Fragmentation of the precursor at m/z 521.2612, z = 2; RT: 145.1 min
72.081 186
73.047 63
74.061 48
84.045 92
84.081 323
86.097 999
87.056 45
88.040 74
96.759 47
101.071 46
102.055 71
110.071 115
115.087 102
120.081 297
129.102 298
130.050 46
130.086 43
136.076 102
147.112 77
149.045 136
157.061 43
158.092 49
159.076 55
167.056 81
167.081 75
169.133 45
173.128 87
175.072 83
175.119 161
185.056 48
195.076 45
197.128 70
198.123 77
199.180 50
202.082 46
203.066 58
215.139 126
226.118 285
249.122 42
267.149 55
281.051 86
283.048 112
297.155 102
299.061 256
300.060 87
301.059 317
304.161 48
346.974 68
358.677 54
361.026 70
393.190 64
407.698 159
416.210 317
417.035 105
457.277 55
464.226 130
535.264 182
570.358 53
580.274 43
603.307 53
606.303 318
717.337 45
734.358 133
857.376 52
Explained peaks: 175.119 y1 +R | 393.190 y3 +SM | 464.226 y4 +A | 535.264 y5 +A | 606.303 y6 +A | 734.358 y7 +Q | 416.210 y8++ +P | 158.092 y1-NH3 | 717.337 y7-NH3 | 358.677 y7-H2O++ | 407.698 y8-NH3++ | 84.045 a1 | 297.155 internal-PQA | 72.081 immonium V | 101.071 immonium Q
First choice: (-17.03)-QVPQAAASMR
Reliability: firm, 99%
Modifications: cyclisation to pyroglutamate on the N-terminus
Monoisotopic mass: 1040.5073 Da
Mass error: +0.5 ppm
Bond coverage: 7 of 9
From protein: D-3-phosphoglycerate dehydrogenase (TRIADDRAFT_37449, B3RTC6)
Measured neutral mass: 1040.508 Da
Stretches of unproven order: Q1-V2, S8-M9

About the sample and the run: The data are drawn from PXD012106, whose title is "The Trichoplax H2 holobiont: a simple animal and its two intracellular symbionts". Sample origin: Trichoplax sp. H2. Conditions of this sample: material: whole animals. The proteins underwent trypsin digestion. Spectra from Q Exactive, fragmentation method HCD.